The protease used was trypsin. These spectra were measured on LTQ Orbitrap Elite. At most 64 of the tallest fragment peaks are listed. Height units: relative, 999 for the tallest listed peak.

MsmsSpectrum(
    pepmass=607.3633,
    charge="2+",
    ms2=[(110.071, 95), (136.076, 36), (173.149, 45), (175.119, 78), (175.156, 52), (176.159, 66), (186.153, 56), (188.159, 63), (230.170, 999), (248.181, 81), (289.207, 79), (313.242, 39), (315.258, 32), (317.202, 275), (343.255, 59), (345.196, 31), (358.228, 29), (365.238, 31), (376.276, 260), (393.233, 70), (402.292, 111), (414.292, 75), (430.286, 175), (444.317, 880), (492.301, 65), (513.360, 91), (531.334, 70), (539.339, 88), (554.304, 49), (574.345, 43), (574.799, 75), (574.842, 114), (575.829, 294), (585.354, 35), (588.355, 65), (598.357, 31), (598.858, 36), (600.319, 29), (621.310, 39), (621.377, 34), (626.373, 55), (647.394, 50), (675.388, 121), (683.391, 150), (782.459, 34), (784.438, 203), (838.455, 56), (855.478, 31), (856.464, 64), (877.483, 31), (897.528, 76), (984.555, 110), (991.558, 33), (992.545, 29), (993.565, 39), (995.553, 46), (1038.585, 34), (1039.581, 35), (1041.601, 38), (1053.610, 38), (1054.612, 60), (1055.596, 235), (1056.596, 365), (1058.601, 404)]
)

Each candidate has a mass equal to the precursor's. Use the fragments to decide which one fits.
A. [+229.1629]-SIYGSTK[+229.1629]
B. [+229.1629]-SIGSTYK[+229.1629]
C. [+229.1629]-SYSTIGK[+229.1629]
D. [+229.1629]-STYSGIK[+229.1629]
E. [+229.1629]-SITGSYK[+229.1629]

Option E, [+229.1629]-SITGSYK[+229.1629]. The counts of b and y ions that match are 7 for A, 9 for B, 4 for C, 4 for D and 12 for E.

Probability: 0.99
Matched peaks:
immonium Y 136.076
tag ion 230.170
a1 289.207
b1 317.202
y1 376.276
a2 402.292
b2 430.286
b3 531.334
y2 539.339
b4 588.355
precursor-H2O^2 598.357
precursor-H2O^2 isotope 598.858
y3 626.373
a5 647.394
b5 675.388
y4 683.391
y5 784.438
b6 838.455
y6 897.528